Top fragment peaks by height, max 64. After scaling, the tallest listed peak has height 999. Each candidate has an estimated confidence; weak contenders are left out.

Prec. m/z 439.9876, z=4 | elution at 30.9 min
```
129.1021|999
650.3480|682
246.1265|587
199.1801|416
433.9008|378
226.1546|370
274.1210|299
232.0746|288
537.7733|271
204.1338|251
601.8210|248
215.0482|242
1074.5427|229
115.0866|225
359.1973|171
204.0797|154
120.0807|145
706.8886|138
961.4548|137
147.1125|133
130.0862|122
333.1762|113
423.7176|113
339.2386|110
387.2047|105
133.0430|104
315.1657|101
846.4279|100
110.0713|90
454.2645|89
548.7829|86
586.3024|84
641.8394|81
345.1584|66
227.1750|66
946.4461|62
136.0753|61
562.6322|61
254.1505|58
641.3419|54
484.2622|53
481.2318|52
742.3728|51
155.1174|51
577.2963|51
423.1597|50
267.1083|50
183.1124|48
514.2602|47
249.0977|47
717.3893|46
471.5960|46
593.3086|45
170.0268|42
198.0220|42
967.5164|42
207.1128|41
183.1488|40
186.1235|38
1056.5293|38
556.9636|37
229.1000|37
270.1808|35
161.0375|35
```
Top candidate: AC(cam)LLPKLDELRDEGK - 99%
Mods: carbamidomethylation on C2
Calculated mass: 1755.9189 Da
Species: Homo sapiens
Observed mass: 1755.921 Da
Stretches of unproven order: L10-D12
Fragment assignments: 147.1125 (y1); 204.1338 (y2); 333.1762 (y3); 717.3893 (y6); 359.1973 (y6^2+); 846.4279 (y7); 423.7176 (y7^2+); 961.4548 (y8); 481.2318 (y8^2+); 1074.5427 (y9); 537.7733 (y9^2+); 601.8210 (y10^2+); 650.3480 (y11^2+); 433.9008 (y11^3+); 706.8886 (y12^2+); 471.5960 (y12^3+); 562.6322 (y14^3+); 232.0746 (b2); 345.1584 (b3); 129.1021 (y1-H2O); 130.0862 (y1-NH3); 186.1235 (y2-H2O); 315.1657 (y3-H2O); 1056.5293 (y9-H2O); 593.3086 (y10-NH3^2+); 641.3419 (y11-H2O^2+); 641.8394 (y11-NH3^2+); 204.0797 (a2); 199.1801 (int LL-CO); 226.1546 (int PK); 227.1750 (int LL); 246.1265 (int C(cam)L-CO); 274.1210 (int C(cam)L); 339.2386 (int LPK); 387.2047 (int C(cam)LL); 454.2645 (int PKLD); 514.2602 (int DELR); 133.0430 (imm(C(cam)))

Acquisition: Taxonomy: Homo sapiens. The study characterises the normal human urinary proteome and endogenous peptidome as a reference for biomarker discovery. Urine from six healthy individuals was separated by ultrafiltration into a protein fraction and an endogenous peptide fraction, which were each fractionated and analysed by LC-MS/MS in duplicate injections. Recorded for this sample: material: urine; clinical group: healthy; extract: protein fraction (ultrafiltration retentate, digested); fraction: fraction 7-9; method: LC-MS/MS, Q Exactive. Fragmentation was carried out by HCD.